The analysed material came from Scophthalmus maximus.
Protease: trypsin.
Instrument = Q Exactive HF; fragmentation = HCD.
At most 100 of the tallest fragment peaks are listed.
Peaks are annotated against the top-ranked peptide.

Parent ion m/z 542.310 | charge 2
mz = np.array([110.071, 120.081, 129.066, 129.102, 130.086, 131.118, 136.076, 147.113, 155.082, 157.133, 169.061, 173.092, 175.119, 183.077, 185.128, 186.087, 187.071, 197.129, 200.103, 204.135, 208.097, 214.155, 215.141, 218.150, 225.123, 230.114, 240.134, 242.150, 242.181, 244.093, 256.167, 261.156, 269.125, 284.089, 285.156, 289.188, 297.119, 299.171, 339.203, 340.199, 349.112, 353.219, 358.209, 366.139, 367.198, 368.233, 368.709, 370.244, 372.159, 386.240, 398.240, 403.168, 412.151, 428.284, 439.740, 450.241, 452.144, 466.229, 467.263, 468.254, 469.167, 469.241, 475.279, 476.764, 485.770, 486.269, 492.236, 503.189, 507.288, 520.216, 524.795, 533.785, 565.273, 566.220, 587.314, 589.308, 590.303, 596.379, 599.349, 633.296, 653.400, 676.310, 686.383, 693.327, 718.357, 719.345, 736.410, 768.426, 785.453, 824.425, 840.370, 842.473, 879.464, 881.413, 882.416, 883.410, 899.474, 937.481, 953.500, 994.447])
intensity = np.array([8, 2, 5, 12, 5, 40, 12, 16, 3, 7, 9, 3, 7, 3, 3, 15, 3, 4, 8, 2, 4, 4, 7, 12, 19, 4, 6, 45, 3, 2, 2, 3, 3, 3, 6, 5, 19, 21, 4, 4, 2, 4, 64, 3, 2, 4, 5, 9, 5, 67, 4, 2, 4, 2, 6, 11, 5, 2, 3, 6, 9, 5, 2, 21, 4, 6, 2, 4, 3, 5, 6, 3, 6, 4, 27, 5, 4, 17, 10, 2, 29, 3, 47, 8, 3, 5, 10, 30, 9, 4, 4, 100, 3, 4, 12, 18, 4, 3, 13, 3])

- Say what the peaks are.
  * 129.102 = y1-H2O+
* 130.086 = y1-NH3+
* 147.113 = y1+
* 155.082 = PG internal
* 186.087 = QG internal
* 204.135 = y2+
* 214.155 = a2+
* 225.123 = b2-NH3+
* 230.114 = TQ internal
* 242.150 = b2+
* 256.167 = GVV internal
* 261.156 = y3+
* 285.156 = y6-H2O++
* 299.171 = b3+
* 340.199 = y4-H2O+
* 358.209 = y4+
* 370.244 = a4+
* 398.240 = b4+
* 469.241 = y5-NH3+
* 476.764 = y10-H2O++
* 485.770 = y10++
* 486.269 = y5+
* 587.314 = y6+
* 686.383 = y7+
* 768.426 = y8-NH3+
* 785.453 = y8+
* 842.473 = y9+
* 953.500 = y10-NH3+

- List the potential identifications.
  - LQGVVTQPGGK (confidence 0.99)
Another precursor seems to contribute: EGQDGPLPAAK, 2+, precursor 541.78. Ions: b2+ 187.071, y2+ 218.150, y3+ 289.188, y4+ 386.240, y6+ 596.379, y7+ 653.400